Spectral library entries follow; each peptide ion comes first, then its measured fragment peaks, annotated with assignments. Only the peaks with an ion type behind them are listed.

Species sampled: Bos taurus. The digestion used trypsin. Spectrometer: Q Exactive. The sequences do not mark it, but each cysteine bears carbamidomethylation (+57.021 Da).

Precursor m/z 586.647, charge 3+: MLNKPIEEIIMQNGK
{129.102, 52} (y1-H2O)
{186.123, 28} (y2-H2O)
{204.134, 10} (y2)
{217.136, 100} (a2)
{245.132, 9} (b2)
{301.150, 10} (y3-NH3)
{318.176, 47} (y3)
{359.174, 10} (b3)
{428.225, 21} (y4-H2O)
{429.207, 30} (y4-NH3)
{446.235, 29} (y4)
{469.229, 31} (PIEE internal)
{560.248, 15} (y5-NH3)
{577.275, 97} (y5)
{582.315, 19} (PIEEI internal)
{690.357, 75} (y6)
{955.490, 29} (b8)
{1271.660, 22} (y11)
Est. probability: 99%

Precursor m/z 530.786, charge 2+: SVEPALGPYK
{84.045, 7} (E-H2O immonium)
{84.081, 6} (K-NH3 immonium)
{86.097, 44} (L/I immonium)
{102.055, 14} (E immonium)
{129.102, 15} (y1-H2O)
{136.075, 10} (Y immonium)
{147.112, 10} (y1)
{155.081, 9} (GP internal)
{159.112, 100} (a2)
{187.107, 28} (b2)
{407.227, 14} (y3)
{464.248, 39} (y4)
{577.334, 14} (y5)
{648.369, 11} (y6)
{745.420, 30} (y7)
{856.449, 8} (y8-H2O)
{874.462, 7} (y8)
Est. probability: 99%

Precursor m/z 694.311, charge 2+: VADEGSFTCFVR
{102.055, 5} (E immonium)
{120.081, 14} (F immonium)
{143.117, 60} (a2)
{159.076, 8} (AD-CO internal)
{171.112, 34} (b2)
{175.118, 33} (y1)
{187.071, 20} (AD internal)
{217.081, 22} (DE-CO internal)
{245.076, 26} (DE internal)
{274.186, 8} (y2)
{286.139, 28} (b3)
{302.097, 15} (DEG internal)
{316.113, 5} (ADE internal)
{421.254, 11} (y3)
{581.284, 26} (y4)
{682.331, 47} (y5)
{829.399, 57} (y6)
{916.432, 37} (y7)
{955.438, 7} (y8-H2O)
{973.452, 100} (y8)
{1084.484, 12} (y9-H2O)
{1102.495, 39} (y9)
{1199.512, 6} (y10-H2O)
{1217.521, 52} (y10)
{1288.554, 19} (y11)
Est. probability: 90%

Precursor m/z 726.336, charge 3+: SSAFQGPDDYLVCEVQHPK
{157.060, 54} (b2-H2O)
{191.117, 22} (y3(2+))
{228.097, 88} (b3-H2O)
{244.165, 81} (y2)
{246.108, 34} (b3)
{276.134, 26} (FQ internal)
{328.113, 24} (PDD internal)
{381.224, 30} (y3)
{385.135, 25} (GPDD internal)
{608.351, 23} (y5)
{694.341, 22} (y11(2+))
{737.392, 24} (y6)
{897.423, 100} (y7)
{996.490, 69} (y8)
{1109.573, 49} (y9)
Est. probability: 99%